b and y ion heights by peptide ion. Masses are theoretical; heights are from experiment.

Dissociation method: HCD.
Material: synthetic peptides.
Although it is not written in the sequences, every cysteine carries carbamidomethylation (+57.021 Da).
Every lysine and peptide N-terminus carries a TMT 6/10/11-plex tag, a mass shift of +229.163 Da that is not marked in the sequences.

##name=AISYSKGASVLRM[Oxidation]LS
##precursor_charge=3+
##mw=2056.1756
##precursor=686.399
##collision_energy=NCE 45
pk 106.050 5 = y1
pk 219.134 7 = y2
pk 301.207 100 = b1
pk 414.291 35 = b2
pk 501.323 34 = b3
pk 554.842 17 = b6++
pk 583.353 26 = b7++
pk 618.871 28 = b8++
pk 653.889 17 = y10++
pk 662.387 62 = b9++
pk 664.387 18 = b4
pk 711.922 28 = b10++
pk 751.419 9 = b5
pk 768.464 34 = b11++
pk 920.032 12 = b13++
pk 1422.836 5 = b10
END

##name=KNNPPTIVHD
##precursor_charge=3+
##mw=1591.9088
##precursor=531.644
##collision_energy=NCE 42
pk 134.045 1 = y1
pk 271.104 54 = y2
pk 294.218 3 = b1++
pk 351.239 9 = b2++
pk 370.172 5 = y3
pk 408.261 100 = b3++
pk 456.787 44 = b4++
pk 505.313 5 = b5++
pk 555.837 88 = b6++
pk 587.428 4 = b1
pk 612.379 13 = b7++
pk 661.913 2 = b8++
pk 701.471 4 = b2
pk 778.409 1 = y7
pk 815.514 17 = b3
pk 1110.667 2 = b6
END

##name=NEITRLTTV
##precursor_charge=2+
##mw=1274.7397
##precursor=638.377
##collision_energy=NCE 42
pk 118.086 7 = y1
pk 219.134 31 = y2
pk 320.182 3 = y3
pk 344.213 41 = b1
pk 422.248 36 = b5++
pk 473.256 100 = b2
pk 478.790 3 = b6++
pk 529.314 8 = b7++
pk 579.838 10 = b8++
pk 586.340 78 = b3
pk 687.387 28 = b4
pk 690.414 8 = y6
pk 803.499 18 = y7
pk 932.541 9 = y8
END

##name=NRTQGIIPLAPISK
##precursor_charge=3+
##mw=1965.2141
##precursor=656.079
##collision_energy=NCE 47
pk 250.661 4 = b2++
pk 337.226 2 = y4++
pk 344.213 10 = b1
pk 365.214 8 = b4++
pk 376.276 49 = y1
pk 393.725 58 = b5++
pk 450.267 45 = b6++
pk 463.308 100 = y2
pk 500.314 5 = b2
pk 506.809 16 = b7++
pk 555.335 10 = b8++
pk 576.392 29 = y3
pk 601.362 5 = b3
pk 611.877 2 = b9++
pk 673.445 41 = y4
pk 729.421 5 = b4
pk 744.482 11 = y5
pk 786.442 20 = b5
pk 899.526 18 = b6
pk 954.619 2 = y7
pk 1012.610 6 = b7
END